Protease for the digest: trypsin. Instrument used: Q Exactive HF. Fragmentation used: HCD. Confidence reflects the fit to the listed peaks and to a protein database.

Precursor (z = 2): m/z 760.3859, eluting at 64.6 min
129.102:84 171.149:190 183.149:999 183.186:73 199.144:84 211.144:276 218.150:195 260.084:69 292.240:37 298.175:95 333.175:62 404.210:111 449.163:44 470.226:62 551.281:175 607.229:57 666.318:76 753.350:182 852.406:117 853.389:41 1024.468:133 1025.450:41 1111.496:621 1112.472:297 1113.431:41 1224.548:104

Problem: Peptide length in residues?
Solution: 15 residues in total.

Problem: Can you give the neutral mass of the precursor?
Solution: Neutral mass = 2 × (m/z − 1.00728) = 1518.757 Da.

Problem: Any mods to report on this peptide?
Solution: No, none to report.

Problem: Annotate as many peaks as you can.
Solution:
y2 +AK	218.15
y3 +D	333.18
y4 +A	404.21
y5 +F	551.28
y6 +D	666.32
y7 +S	753.35
y8 +V	852.41
y10 +GD	1024.47
y11 +S	1111.50
b2 +VV	199.14
y1-H2O	129.10
a2	171.15
int PI-CO	183.15
int PI	211.14
int PIS	298.18
int PISGD	470.23

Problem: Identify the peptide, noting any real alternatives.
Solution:
1. VVPISGDVSDFADAK (99%)

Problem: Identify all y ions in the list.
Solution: y2, y3, y4, y5, y6, y7, y8, y10 and y11.

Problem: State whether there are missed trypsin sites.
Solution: No site was missed.

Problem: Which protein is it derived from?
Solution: 3-oxoacyl-[acyl-carrier-protein] reductase (fabG, A0A0H2ZMC0, Streptococcus pneumoniae), residues 55 to 69.

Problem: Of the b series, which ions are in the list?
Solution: b2.